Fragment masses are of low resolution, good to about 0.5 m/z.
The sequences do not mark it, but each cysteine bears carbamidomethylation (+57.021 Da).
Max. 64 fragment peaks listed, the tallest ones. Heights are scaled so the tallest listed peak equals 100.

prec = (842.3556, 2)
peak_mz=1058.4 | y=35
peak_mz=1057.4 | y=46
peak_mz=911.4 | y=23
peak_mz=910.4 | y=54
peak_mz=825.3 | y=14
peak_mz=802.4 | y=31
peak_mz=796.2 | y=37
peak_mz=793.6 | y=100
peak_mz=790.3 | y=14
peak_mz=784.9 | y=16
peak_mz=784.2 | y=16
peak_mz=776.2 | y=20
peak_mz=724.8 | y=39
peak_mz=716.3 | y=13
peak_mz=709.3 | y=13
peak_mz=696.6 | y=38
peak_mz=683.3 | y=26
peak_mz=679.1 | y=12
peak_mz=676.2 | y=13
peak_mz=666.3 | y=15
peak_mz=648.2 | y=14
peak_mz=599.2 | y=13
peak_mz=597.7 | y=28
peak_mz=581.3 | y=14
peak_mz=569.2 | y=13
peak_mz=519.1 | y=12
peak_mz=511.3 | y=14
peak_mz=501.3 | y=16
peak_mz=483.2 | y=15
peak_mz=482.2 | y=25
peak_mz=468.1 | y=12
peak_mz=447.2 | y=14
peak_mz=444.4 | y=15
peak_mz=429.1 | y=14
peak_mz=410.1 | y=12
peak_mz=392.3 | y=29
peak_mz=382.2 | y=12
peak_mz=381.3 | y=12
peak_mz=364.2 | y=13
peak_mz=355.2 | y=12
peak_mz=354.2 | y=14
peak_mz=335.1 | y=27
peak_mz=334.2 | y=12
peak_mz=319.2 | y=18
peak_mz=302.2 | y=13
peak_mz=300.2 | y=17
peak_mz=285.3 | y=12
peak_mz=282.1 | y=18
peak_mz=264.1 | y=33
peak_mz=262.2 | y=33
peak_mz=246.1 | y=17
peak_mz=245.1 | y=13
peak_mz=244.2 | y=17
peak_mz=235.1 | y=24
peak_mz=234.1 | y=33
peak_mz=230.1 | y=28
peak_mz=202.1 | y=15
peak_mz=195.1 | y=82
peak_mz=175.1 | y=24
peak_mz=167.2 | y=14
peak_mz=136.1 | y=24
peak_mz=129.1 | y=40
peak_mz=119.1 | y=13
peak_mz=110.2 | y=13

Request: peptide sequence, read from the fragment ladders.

The precursor ion (m/z 842.3556, charge 2+) has a neutral mass of 1682.697 Da.

For the y series, read from the C-terminus and start from water plus a proton (19.018):
y1 175.1: +156.1 = R
y2 262.2: +87.1 = S
y3 319.2: +57.0 = G
y4 482.2: +163.0 = Y
y5 569.2: +87.0 = S
y6 683.3: +114.1 = N
y7 796.2: +112.9 = L/I
y8 910.4: +114.2 = N
y9 1057.4: +147.0 = F
Subtracting the last y ion from MH+: 626.3 = unidentified residues

These steps get as far as [gap 626.3]FNLNSYGSR, leaving the gaps open. Read L as L or I.

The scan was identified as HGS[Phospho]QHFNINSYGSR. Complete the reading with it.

HGS[Phospho]QH accounts for the 626.3 gap (calc. 626.196).
The peptide's calculated mass is 1682.695 Da.

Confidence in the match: 0.99
Identified fragments:
- 793.6: precursor-H3PO4 2+
- 195.1: b2
- 910.4: y8
- 1057.4: y9
- 724.8: y13-H3PO4 2+
- 696.6: y12-H3PO4 2+
- 796.2: y7
- 1058.4: y9 isotope
- 262.2: y2
- 264.1: b3-H3PO4
- 597.7: y10 2+
- 683.3: y6
- 482.2: y4
- 175.1: y1
- 136.1: Imm-Y
- 911.4: y8 isotope
- 319.2: y3
- 790.3: b7-H3PO4
- 569.2: y5
- 599.2: a5
- 676.2: b6-H3PO4